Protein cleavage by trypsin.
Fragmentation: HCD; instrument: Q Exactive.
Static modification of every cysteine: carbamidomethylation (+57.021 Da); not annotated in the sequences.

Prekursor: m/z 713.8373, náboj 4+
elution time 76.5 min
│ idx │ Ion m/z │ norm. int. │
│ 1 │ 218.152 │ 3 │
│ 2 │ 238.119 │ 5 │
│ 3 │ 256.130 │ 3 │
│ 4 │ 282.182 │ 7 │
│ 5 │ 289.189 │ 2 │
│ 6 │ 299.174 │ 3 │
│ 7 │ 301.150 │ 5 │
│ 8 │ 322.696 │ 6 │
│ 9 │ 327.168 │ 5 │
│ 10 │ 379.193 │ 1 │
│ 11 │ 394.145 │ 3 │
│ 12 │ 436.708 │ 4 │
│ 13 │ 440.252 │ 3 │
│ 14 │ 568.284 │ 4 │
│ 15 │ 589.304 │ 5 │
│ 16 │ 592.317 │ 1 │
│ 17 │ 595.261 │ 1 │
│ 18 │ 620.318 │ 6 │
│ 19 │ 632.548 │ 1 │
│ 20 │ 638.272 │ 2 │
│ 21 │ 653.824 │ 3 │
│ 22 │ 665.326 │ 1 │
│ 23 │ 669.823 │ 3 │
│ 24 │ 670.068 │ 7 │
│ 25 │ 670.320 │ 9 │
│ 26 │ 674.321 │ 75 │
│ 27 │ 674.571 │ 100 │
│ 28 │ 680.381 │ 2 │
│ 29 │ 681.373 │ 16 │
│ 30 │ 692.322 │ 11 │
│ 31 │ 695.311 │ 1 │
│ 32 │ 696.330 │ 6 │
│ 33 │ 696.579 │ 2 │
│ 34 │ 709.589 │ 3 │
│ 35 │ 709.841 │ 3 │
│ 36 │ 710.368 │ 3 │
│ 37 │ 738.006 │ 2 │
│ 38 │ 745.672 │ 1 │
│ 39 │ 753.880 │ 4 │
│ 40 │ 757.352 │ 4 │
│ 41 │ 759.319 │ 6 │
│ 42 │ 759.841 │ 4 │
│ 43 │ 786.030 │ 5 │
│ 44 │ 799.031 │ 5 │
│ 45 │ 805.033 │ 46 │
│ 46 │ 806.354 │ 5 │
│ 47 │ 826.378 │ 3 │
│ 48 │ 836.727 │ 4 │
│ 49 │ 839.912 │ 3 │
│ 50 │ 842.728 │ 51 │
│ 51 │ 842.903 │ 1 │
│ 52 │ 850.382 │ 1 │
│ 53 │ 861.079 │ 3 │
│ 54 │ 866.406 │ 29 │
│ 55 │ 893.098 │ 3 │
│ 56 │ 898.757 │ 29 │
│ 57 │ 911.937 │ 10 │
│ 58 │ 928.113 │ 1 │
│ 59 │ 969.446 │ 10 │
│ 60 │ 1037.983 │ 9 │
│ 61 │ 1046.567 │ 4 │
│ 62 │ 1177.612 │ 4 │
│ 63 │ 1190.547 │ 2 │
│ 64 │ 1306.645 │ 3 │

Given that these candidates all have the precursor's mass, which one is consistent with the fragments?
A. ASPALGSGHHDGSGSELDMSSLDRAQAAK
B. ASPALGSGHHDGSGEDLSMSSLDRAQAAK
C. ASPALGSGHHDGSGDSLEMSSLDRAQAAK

Candidate C. Totals of matched b and y ions: 20 for A, 20 for B and 24 for C.

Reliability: 99%
What each peak is: 218.152 y2 | 238.119 b3-H2O | 256.130 b3 | 282.182 internal PAL | 289.189 y3 | 299.174 a4 | 322.696 y6(2+) | 327.168 b4 | 440.252 b5 | 589.304 y11(2+) | 653.824 y12(2+) | 674.321 y27(4+) | 674.571 y27(4+) isotope | 692.322 y20(3+) | 709.589 precursor-NH3(4+) | 709.841 precursor-NH3(4+) isotope | 710.368 y13(2+) | 738.006 y21(3+) | 753.880 y14(2+) | 786.030 y23(3+) | 805.033 y24(3+) | 839.912 y16(2+) | 842.728 y25(3+) | 866.406 y26(3+) | 898.757 y27(3+) | 911.937 y18(2+) | 969.446 y19(2+) | 1037.983 y20(2+) | 1046.567 y10 | 1177.612 y11 | 1306.645 y12